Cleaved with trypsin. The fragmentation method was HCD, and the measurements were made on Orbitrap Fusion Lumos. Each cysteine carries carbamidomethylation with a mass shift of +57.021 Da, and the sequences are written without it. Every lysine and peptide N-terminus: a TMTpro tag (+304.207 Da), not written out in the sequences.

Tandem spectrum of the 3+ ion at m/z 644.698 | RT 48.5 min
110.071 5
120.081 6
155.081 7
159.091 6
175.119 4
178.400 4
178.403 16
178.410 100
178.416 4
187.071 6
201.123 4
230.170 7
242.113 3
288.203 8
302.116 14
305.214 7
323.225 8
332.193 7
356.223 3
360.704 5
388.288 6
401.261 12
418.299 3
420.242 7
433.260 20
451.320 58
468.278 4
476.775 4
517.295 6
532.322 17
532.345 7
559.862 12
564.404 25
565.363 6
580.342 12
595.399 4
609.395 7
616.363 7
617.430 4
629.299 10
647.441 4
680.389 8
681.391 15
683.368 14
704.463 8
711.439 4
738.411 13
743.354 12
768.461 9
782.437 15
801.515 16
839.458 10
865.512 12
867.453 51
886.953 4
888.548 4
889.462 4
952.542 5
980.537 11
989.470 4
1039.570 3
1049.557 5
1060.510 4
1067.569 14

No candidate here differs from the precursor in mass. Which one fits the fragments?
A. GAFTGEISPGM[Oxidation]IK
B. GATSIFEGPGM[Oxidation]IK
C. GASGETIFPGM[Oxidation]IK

Answer A: GAFTGEISPGM[Oxidation]IK. Looking at matched b and y ions, we get 15 for A, 8 for B and 8 for C.

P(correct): 99%
Identified fragments:
120.08: F immonium
242.11: int SPG
302.12: int PGM[Oxidation]
305.21: tag ion
356.22: y3 2+
401.26: y5-CH4SO 2+
433.26: y5 2+
451.32: y1
476.78: y6 2+
564.40: y2
580.34: b3
647.44: y3-CH4SO
681.39: b4
704.46: y4-CH4SO
711.44: y3
738.41: b5
768.46: y4
801.52: y5-CH4SO
839.46: a6
865.51: y5
867.45: b6
888.55: y6-CH4SO
952.54: y6
980.54: b7
1039.57: a8
1049.56: b8-H2O
1067.57: b8